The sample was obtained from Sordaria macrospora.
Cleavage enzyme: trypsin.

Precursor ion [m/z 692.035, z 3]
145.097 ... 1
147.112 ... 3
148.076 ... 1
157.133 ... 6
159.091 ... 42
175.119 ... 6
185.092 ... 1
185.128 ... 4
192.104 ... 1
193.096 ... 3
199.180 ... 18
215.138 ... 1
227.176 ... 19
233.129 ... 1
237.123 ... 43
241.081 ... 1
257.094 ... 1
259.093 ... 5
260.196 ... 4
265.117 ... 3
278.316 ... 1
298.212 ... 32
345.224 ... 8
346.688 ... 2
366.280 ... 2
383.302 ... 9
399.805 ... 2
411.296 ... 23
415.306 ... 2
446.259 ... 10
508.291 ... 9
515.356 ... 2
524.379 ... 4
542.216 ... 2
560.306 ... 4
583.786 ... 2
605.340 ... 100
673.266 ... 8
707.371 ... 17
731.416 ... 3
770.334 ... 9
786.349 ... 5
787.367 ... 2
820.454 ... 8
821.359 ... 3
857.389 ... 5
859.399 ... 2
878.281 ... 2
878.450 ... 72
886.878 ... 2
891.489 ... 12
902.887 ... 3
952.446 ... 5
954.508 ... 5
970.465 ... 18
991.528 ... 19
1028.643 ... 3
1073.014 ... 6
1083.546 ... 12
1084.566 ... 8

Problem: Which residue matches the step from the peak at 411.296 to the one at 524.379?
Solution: Observed 113.083, residue mass 113.084, matched to leucine or isoleucine (L/I).

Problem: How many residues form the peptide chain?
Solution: 18 residues.

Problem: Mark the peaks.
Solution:
175.119  y(1) +R
345.224  y(3) +GI
508.291  y(4) +Y
605.340  y(5) +P
346.688  y(6)^2+ +S
878.450  y(7) +W
991.528  y(8) +L
227.176  b(2) +IL
298.212  b(3) +A
411.296  b(4) +L
524.379  b(5) +I
954.508  b(9)
1083.546  b(10) +E
199.180  a(2)
383.302  a(4)
157.133  internal-LA-CO
185.092  internal-SP
185.128  internal-LA
241.081  internal-EE-H2O
259.093  internal-EE
159.091  immonium W

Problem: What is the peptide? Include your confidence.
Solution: {"ILALIGDEEELWSPYGIR": "almost certain"}

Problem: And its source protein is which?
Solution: Mannosyl-oligosaccharide glucosidase (SMACR_02532, A0A8S8ZRW4), residues 693 to 710.